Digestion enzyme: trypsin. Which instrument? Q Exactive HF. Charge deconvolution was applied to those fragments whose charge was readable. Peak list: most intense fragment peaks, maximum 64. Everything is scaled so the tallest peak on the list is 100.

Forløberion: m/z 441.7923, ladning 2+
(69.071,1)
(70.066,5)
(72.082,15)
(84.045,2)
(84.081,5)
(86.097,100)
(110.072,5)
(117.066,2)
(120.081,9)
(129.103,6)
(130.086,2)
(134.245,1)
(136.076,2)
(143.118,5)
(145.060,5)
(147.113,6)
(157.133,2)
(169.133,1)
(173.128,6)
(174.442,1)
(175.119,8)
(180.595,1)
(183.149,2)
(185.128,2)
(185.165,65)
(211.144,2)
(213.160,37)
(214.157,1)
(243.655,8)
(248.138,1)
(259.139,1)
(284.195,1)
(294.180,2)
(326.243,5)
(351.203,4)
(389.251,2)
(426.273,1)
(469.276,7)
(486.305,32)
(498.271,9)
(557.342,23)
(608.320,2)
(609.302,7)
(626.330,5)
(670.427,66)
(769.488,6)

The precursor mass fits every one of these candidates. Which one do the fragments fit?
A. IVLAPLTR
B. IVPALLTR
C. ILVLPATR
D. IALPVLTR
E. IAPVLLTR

The answer is A.

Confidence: 99%
Labelled peaks:
m/z 70.066: imm P
m/z 72.082: imm V
m/z 86.097: imm L/I
m/z 157.133: internal LA-CO
m/z 175.119: y(1)
m/z 183.149: internal PL-CO
m/z 185.128: internal LA
m/z 185.165: a(2)
m/z 211.144: internal PL
m/z 213.160: b(2)
m/z 243.655: y(4)++
m/z 259.139: y(2)-NH3
m/z 284.195: internal VLA
m/z 326.243: b(3)
m/z 389.251: y(3)
m/z 469.276: y(4)-NH3
m/z 486.305: y(4)
m/z 557.342: y(5)
m/z 670.427: y(6)
m/z 769.488: y(7)